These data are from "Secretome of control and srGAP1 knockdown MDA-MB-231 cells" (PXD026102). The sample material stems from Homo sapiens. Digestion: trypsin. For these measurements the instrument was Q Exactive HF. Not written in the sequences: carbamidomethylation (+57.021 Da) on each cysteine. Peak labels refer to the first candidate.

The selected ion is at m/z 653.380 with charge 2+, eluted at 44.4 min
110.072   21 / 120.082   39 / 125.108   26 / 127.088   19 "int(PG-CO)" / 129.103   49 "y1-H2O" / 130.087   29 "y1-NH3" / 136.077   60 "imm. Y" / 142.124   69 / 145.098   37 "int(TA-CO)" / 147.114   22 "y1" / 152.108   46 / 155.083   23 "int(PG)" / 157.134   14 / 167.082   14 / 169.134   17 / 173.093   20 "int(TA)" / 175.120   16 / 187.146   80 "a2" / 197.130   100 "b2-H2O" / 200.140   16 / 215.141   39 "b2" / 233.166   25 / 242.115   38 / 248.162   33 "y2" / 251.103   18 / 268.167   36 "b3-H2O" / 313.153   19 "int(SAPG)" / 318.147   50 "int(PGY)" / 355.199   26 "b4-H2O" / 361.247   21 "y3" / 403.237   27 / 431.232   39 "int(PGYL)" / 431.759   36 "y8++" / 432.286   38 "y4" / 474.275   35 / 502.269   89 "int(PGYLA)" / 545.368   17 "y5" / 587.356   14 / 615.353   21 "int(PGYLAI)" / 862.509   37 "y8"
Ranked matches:
1. LTASAPGYLAITK: 0.99
Chemical formula: C60H100N14O18 | Theoretical neutral mass: 1304.7340 Da | Cleavages seen: 7 of 12 | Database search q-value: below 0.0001 | Source protein: Carboxypeptidase E (CPE, P16870) | Neutral mass: 1304.745 Da | Order not fixed by the main ion series: L1-T2, A3-A5, P6-Y8